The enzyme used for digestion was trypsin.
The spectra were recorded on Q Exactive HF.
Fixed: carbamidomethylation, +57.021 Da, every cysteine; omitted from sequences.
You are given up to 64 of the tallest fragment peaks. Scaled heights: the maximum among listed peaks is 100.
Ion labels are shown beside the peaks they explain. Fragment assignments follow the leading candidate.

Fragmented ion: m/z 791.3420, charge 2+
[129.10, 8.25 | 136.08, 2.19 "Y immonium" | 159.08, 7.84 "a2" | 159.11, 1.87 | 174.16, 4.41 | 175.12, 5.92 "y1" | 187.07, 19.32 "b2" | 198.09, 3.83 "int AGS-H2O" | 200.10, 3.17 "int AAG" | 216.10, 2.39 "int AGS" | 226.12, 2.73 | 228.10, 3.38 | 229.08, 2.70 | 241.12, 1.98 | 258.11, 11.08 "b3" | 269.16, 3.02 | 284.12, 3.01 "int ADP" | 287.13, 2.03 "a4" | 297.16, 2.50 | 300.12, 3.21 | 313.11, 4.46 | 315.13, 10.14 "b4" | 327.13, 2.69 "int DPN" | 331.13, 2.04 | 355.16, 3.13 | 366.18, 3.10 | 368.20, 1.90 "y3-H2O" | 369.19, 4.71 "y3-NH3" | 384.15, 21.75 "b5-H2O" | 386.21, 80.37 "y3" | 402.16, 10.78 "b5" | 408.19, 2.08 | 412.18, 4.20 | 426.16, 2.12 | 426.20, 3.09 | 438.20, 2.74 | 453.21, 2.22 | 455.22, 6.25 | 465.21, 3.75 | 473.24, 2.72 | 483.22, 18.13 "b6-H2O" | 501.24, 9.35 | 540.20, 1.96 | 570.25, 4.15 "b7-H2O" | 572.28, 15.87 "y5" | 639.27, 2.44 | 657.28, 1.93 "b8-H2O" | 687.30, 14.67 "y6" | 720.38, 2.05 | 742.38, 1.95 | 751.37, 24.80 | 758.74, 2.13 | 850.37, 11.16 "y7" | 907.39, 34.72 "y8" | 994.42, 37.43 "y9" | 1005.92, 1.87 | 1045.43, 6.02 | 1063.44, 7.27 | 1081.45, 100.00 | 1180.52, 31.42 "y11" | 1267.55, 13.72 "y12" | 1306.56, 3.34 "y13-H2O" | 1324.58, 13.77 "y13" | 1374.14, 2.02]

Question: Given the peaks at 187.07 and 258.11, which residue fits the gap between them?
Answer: A difference of 71.04 is observed; it matches alanine (A), residue mass 71.04.

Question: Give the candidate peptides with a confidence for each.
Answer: DAAGSVSSGYDADPNR (confidence 99%)

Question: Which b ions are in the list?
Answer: b2, b3, b4 and b5.